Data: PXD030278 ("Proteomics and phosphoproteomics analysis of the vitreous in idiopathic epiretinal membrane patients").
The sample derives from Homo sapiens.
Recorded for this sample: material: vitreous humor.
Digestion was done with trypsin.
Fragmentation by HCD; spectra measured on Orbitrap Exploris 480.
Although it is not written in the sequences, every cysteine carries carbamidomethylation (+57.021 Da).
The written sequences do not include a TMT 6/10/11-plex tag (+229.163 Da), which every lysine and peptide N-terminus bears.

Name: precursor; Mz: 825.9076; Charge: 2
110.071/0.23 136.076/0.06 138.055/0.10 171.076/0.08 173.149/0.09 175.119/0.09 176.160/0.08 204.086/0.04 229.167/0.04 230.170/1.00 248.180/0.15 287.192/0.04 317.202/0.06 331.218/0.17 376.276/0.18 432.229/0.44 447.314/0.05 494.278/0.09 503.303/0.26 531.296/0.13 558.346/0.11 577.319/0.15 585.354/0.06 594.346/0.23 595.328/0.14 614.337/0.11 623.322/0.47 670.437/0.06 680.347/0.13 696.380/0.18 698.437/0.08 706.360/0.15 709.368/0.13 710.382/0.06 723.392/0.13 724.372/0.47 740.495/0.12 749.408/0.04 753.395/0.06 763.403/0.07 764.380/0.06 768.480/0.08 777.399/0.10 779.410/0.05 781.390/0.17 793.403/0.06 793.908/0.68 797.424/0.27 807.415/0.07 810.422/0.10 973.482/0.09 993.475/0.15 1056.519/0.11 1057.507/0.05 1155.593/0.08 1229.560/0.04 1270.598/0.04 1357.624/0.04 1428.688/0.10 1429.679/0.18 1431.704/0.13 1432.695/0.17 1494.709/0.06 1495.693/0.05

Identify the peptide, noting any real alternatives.
SDVM[Oxidation]YTDW[Dioxidation]K [good]

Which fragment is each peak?
intact tag = 230.17, prec-CH4SO^2 = 793.91, b(2) = 432.23, a(3) = 503.30, y(2) = 594.35, y(1) = 376.28, y(2)-NH3 = 577.32, b(7)-CH4SO = 993.48, b(3) = 531.30, y(3) = 709.37, y(6)-CH4SO = 1056.52, b(4)-CH4SO = 614.34, y(4) = 810.42, b(5)-CH4SO = 777.40, y(5) = 973.48, y(7)-CH4SO = 1155.59, b(1) = 317.20, Y immonium = 136.08, y(4)-NH3 = 793.40

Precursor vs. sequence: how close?
A theoretical m/z of 825.9079 puts the error at -0.4 ppm.

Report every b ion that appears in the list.
b1, b2 and b3.